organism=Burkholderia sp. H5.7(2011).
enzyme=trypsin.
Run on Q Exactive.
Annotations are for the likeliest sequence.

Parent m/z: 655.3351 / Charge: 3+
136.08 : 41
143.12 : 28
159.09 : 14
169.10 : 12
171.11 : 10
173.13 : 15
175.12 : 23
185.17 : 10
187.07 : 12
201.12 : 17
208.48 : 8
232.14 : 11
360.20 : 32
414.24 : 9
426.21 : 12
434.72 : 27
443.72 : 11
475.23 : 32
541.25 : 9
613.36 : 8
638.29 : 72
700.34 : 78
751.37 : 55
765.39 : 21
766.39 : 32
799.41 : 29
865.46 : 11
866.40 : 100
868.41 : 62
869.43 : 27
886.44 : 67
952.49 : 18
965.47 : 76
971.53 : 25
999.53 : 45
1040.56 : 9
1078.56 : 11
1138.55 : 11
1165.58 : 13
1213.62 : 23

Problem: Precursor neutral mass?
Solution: 1962.983 Da. Working: subtract the proton mass 1.00728 from the m/z, then multiply by 3.

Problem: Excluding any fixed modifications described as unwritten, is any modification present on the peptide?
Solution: No modifications to list.

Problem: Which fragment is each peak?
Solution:
y1: 175.12
y3: 360.20
y4: 475.23
y5: 638.29
y6: 751.37
y7: 866.40
y8: 965.47
y9: 1078.56
y10: 1165.58
b4: 414.24
b7: 700.34
b8: 799.41
b9: 886.44
b9^2+: 443.72
b10: 999.53
b12: 1213.62
b9-H2O^2+: 434.72
a10: 971.53
internal TV-CO: 173.13
internal TV: 201.12
immonium Y: 136.08

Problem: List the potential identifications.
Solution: RGTVNGDVSIVDLYDNAR - 0.99